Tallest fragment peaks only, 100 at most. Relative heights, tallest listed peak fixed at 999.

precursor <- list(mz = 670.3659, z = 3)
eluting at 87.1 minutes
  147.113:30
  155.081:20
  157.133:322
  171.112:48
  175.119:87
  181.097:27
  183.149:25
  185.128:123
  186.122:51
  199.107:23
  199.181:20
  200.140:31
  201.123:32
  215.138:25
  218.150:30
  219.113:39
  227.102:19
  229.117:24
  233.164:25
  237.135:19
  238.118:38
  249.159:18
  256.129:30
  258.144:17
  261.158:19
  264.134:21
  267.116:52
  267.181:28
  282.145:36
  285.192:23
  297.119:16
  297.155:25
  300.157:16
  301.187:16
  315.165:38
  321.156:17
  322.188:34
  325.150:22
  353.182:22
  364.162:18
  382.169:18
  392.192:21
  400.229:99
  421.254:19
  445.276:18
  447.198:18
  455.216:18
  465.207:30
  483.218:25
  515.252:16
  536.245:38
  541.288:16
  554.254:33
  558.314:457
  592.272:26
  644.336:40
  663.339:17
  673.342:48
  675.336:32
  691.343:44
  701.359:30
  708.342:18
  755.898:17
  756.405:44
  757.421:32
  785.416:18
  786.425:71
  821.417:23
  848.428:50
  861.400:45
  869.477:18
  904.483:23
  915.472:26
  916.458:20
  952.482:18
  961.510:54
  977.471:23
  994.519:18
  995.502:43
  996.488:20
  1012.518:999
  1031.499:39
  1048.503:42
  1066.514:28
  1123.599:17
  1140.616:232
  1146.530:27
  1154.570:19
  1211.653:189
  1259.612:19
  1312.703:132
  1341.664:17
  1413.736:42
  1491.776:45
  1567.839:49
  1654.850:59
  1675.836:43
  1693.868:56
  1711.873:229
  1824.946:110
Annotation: 155.081 (internal-GP); 157.133 (a2); 171.112 (internal-IG); 175.119 (y1); 181.097 (internal-PT-H2O); 185.128 (b2); 199.107 (internal-PT); 200.140 (internal-AK); 201.123 (internal-ID-CO); 227.102 (internal-PE); 229.117 (internal-ID); 237.135 (internal-HV); 238.118 (internal-GPT-H2O); 256.129 (internal-GPT); 258.144 (internal-IGS); 282.145 (internal-PTT-H2O); 300.157 (internal-PTT); 301.187 (internal-TAK); 315.165 (internal-IGSG); 322.188 (y2); 421.254 (y3); 455.216 (internal-PEID); 541.288 (y4-NH3); 558.314 (y4); 592.272 (internal-PEIDH); 673.342 (y5); 691.343 (internal-PEIDHV); 755.898 (y13++); 786.425 (y6); 869.477 (b10); 915.472 (y7); 994.519 (y8-H2O); 995.502 (y8-NH3); 1012.518 (y8); 1123.599 (y9-NH3); 1140.616 (y9); 1211.653 (y10); 1312.703 (y11); 1413.736 (y12); 1567.839 (y14); 1654.850 (y15); 1693.868 (y16-H2O); 1711.873 (y16); 1824.946 (y17)
Sequence: AIIGSGPTTAKPEIDHVFR
P(correct): 99%
Modified residues: none
Calculated monoisotopic mass: 2008.0742 Da
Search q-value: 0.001
Protein match: Dolichyl-diphosphooligosaccharide--protein glycosyltransferase subunit 2 (G4LWX4)
Location: 591-609
Observed mass: 2008.076 Da
Peptide ends: one end was not made by the enzyme

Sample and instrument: The sample originates from Schistosoma mansoni. Sample conditions: material: male head; time: adult, 45 days after mouse infection; sex: male. Proteins were cut into peptides with trypsin.